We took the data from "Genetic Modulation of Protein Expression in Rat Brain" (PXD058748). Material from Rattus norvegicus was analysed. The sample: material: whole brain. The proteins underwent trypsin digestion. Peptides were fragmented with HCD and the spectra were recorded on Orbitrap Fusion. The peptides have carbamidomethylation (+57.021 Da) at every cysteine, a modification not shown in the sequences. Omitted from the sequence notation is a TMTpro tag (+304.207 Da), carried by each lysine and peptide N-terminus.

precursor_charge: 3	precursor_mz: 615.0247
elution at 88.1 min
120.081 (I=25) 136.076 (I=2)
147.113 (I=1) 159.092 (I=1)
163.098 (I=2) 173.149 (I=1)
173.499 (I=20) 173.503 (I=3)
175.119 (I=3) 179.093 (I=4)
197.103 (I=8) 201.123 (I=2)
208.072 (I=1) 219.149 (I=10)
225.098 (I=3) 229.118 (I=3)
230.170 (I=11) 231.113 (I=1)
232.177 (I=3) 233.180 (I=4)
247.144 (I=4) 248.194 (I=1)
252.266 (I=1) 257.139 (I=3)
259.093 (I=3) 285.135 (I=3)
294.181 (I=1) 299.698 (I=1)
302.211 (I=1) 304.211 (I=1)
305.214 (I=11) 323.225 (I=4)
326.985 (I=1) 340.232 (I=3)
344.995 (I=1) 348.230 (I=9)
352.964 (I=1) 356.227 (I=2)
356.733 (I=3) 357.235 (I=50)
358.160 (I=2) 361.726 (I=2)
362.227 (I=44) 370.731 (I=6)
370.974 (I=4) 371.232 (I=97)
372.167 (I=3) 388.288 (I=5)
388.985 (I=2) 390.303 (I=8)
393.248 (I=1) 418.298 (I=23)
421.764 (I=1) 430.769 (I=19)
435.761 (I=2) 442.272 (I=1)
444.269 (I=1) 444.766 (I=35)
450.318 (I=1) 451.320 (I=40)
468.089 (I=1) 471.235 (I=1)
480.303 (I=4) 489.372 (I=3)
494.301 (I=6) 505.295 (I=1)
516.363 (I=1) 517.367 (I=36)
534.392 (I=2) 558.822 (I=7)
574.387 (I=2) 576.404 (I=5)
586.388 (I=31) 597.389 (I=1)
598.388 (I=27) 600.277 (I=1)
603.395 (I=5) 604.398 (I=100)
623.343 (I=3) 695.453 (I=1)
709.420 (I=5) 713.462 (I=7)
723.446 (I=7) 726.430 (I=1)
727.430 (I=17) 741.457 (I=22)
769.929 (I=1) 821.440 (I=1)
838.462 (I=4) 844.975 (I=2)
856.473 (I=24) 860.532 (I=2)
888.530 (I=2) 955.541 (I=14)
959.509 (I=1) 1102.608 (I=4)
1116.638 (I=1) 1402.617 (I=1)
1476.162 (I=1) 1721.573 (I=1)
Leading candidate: LVSHFVEEFK
Assignment confidence: 99%
Modified residues: only the fixed ones
Precursor mass error: -0.8 ppm
Explained intensity: 76%
Backbone bonds with an ion: 9 of 9
Precursor neutral mass: 1842.052 Da
Residues the ladder does not order: none
Fragment assignments: {"604.40": "b3", "371.23": "b4(2+)", "362.23": "b4-18(2+)", "451.32": "y1", "517.37": "b2", "444.77": "b5(2+)", "586.39": "b3-18", "598.39": "y2", "120.08": "imm(F)", "856.47": "y4", "418.30": "b1", "741.46": "b4", "727.43": "y3", "955.54": "y5", "305.21": "intact tag", "219.15": "internal FV-28", "197.10": "internal SH-28", "390.30": "a1", "558.82": "b7(2+)", "713.46": "a4", "723.45": "b4-18", "494.30": "b6(2+)", "576.40": "a3", "709.42": "y3-18", "1102.61": "y6", "838.46": "y4-18", "247.14": "internal FV", "257.14": "internal HF-28", "225.10": "internal SH", "372.17": "internal SHF", "489.37": "a2", "229.12": "internal VE", "259.09": "internal EE", "623.34": "b8(2+)", "285.14": "internal HF", "201.12": "internal VE-28", "435.76": "b5-18(2+)", "860.53": "a5", "888.53": "b5", "358.16": "internal VEE", "299.70": "y2(2+)", "471.24": "internal VSHF", "1116.64": "b7"}